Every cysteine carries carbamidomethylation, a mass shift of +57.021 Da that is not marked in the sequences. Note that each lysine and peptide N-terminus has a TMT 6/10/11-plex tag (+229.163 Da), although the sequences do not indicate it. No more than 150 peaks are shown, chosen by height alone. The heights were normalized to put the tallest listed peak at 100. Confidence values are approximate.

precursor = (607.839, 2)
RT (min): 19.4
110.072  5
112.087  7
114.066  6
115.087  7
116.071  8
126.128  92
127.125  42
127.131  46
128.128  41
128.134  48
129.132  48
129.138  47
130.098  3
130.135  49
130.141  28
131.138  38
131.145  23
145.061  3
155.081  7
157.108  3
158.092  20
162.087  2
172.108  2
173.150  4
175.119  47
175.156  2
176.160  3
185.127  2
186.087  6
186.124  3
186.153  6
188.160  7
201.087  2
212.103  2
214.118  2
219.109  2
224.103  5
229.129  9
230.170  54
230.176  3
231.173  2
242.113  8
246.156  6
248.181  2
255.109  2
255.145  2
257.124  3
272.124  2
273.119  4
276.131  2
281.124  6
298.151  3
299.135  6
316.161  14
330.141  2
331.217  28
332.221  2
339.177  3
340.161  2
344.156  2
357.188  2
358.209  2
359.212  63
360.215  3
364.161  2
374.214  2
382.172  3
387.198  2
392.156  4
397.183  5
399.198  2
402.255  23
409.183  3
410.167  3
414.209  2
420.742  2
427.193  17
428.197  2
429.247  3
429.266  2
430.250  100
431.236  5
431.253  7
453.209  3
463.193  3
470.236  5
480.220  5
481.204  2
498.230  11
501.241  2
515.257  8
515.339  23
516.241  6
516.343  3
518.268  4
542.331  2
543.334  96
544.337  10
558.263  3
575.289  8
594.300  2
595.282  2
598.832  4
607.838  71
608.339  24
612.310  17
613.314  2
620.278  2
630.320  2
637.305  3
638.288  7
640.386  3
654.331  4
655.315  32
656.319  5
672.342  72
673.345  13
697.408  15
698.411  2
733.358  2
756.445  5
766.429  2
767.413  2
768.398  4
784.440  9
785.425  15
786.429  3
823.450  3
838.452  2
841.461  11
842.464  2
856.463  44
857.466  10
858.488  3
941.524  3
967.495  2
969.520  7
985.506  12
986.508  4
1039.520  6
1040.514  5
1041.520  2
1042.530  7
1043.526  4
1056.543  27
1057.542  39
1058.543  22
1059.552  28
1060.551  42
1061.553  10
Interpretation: EALPGSGQAR - high
Modified residues: only the fixed ones | Cleavages seen: 9 of 9 | Order not fixed by the main ion series: none
Identified fragments: 112.09 [imm(R-NH3)], 126.13 [tag reporter], 127.13 [tag reporter], 127.13 [tag reporter], 128.13 [tag reporter], 128.13 [tag reporter], 129.13 [tag reporter], 129.14 [tag reporter], 130.14 [tag reporter], 130.14 [tag reporter], 131.14 [tag reporter], 131.15 [tag reporter], 145.06 [internal GS], 155.08 [internal PG], 157.11 [y1-H2O], 158.09 [y1-NH3], 175.12 [y1], 185.13 [internal AL], 186.09 [internal GQ], 224.10 [internal PGS-H2O], 229.13 [y2-NH3], 230.17 [tag ion], 231.17 [tag ion 13C], 242.11 [internal PGS], 246.16 [y2], 255.11 [internal SGQ-H2O], 257.12 [internal GQA], 273.12 [internal SGQ], 299.14 [internal PGSG], 330.14 [internal GSGQ], 331.22 [a1], 332.22 [a1 13C], 344.16 [internal SGQA], 357.19 [y3-NH3], 359.21 [b1], 360.22 [b1 13C], 374.21 [y3], 402.26 [a2], 414.21 [y4-NH3], 427.19 [internal PGSGQ], 428.20 [internal PGSGQ 13C], 430.25 [b2], 431.24 [y4], 431.25 [b2 13C], 498.23 [internal PGSGQA], 501.24 [y5-NH3], 515.34 [a3], 516.34 [a3 13C], 518.27 [y5], 543.33 [b3], 544.34 [b3 13C], 558.26 [y6-NH3], 575.29 [y6], 598.83 [parent-H2O²⁺], 607.84 [parent²⁺], 608.34 [parent²⁺ 13C], 640.39 [b4], 654.33 [y7-H2O], 655.32 [y7-NH3], 656.32 [y7-NH3 13C], 672.34 [y7], 673.35 [y7 13C], 697.41 [b5], 698.41 [b5 13C], 756.45 [a6], 766.43 [b6-H2O], 767.41 [y8-H2O], 768.40 [y8-NH3], 784.44 [b6], 785.43 [y8], 786.43 [y8 13C], 823.45 [b7-H2O], 838.45 [y9-H2O], 841.46 [b7], 842.46 [b7 13C], 856.46 [y9], 857.47 [y9 13C], 941.52 [a8], 969.52 [b8]

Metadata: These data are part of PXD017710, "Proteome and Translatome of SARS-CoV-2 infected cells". Sample origin: Homo sapiens. The proteins had been digested by trypsin. Tandem mass spectra were obtained on Q Exactive HF by means of HCD fragmentation.